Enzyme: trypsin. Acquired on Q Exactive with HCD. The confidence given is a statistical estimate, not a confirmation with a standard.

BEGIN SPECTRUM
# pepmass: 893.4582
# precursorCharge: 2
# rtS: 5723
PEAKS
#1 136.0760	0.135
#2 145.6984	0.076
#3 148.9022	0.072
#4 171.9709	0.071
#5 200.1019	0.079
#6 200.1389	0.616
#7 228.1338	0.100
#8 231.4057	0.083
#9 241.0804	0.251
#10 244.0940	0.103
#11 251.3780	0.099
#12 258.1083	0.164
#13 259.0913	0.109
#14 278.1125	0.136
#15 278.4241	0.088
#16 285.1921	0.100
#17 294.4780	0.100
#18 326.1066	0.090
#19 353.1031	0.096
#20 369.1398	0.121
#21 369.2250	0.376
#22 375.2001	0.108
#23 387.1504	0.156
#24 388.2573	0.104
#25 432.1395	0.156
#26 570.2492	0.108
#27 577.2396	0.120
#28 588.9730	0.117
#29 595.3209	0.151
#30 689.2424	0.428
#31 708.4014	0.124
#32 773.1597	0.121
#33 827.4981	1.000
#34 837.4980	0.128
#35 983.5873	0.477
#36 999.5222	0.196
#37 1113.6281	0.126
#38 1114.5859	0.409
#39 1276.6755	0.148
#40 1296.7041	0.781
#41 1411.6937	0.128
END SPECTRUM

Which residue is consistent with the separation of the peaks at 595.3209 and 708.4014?
Taking the difference yields 113.0805, in agreement with leucine or isoleucine (L/I), residue mass 113.0841.

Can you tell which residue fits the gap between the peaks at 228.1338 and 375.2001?
That is a gap of 147.0663, so it matches phenylalanine (F) (residue mass 147.0684).

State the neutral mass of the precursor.
1784.902 Da; that is (m/z − 1.00728) times 2.

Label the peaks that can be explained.
1296.7041 → y11
200.1389 → a2
369.2250 → y3
999.5222 → y8
595.3209 → y5
136.0760 → imm Y
1411.6937 → y12
708.4014 → y6
375.2001 → b3
570.2492 → b5-NH3
228.1338 → b2

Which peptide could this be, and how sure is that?
NLFDPSLYQIPEPPR
Reliability: 99%

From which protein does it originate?
Uncharacterized transporter SLY41 (SLY41, P22215), residues 18 to 32.